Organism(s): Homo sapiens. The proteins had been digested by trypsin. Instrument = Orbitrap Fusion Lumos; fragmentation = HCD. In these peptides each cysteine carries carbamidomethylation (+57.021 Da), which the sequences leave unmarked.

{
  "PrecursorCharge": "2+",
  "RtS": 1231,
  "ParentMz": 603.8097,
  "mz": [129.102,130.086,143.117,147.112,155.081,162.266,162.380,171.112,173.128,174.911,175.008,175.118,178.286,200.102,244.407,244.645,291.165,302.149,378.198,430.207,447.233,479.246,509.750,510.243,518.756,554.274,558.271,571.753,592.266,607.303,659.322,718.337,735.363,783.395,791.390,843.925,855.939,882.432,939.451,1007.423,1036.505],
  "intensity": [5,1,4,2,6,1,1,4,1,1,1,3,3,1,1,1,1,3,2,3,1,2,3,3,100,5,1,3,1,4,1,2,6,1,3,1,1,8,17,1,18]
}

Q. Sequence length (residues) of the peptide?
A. The peptide is 12 residues long.

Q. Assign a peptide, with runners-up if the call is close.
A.
1) VAPGFQQTSGSK (confidence 0.99)

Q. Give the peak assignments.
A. 518.756 (y10²⁺); 1036.505 (y10); 939.451 (y9); 882.432 (y8); 155.081 (PG internal); 735.363 (y7); 554.274 (y11²⁺); 129.102 (y1-H2O); 143.117 (a2); 607.303 (y6); 171.112 (b2); 510.243 (y10-NH3²⁺); 302.149 (PGF internal); 430.207 (PGFQ internal); 509.750 (y10-H2O²⁺); 718.337 (y7-NH3); 479.246 (y5); 147.112 (y1); 378.198 (y4); 130.086 (y1-NH3); 291.165 (y3)

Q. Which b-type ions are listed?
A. b2.

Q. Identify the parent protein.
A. Glycerophosphodiester phosphodiesterase domain-containing protein 5 (GDPD5, Q8WTR4), residues 404 to 415.

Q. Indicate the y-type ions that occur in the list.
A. y1, y3, y4, y5, y6, y7, y8, y9, y10 and y11.